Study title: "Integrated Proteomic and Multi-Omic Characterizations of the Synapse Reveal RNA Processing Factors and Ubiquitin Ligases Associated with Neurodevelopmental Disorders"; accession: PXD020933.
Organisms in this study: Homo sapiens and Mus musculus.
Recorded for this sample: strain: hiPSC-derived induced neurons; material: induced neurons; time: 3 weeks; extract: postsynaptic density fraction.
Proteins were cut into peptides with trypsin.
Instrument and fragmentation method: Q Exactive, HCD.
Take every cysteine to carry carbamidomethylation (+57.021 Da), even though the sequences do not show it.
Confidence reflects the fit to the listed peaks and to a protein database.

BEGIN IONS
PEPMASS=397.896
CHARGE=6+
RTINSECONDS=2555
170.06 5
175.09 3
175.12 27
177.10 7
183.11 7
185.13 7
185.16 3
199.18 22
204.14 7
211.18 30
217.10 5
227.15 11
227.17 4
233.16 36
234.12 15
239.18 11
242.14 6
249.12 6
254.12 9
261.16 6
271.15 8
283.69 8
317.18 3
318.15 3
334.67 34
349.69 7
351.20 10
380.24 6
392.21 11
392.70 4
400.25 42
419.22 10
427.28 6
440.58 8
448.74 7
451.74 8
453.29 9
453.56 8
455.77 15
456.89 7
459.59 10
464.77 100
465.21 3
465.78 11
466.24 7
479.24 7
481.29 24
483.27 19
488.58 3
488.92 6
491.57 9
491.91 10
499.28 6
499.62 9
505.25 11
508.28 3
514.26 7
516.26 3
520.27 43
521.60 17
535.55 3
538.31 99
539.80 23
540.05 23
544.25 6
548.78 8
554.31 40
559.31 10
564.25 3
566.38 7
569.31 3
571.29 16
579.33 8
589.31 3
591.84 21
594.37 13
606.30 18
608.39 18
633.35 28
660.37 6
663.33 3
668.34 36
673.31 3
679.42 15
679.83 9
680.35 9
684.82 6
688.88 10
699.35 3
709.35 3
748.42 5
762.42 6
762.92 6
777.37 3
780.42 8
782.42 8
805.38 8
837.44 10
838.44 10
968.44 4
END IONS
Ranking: {"LINRPIIVFRGEHGFIGCRK": "99%"}
Mods: only the fixed ones
Elemental formula: C108H176N34O25S
Explained intensity: 16%
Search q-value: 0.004
Precursor neutral mass: 2381.332 Da
Fragment assignments: 199.18 a2, 227.17 b2, 317.18 y5++, 419.22 y7++, 427.28 b11+++, 479.24 y8-NH3++, 488.58 y12+++, 520.27 y4, 521.60 y13+++, 559.31 y14+++, 566.38 a5, 594.37 b5, 633.35 y5, 780.42 y6, 837.44 y7, 838.44 y14++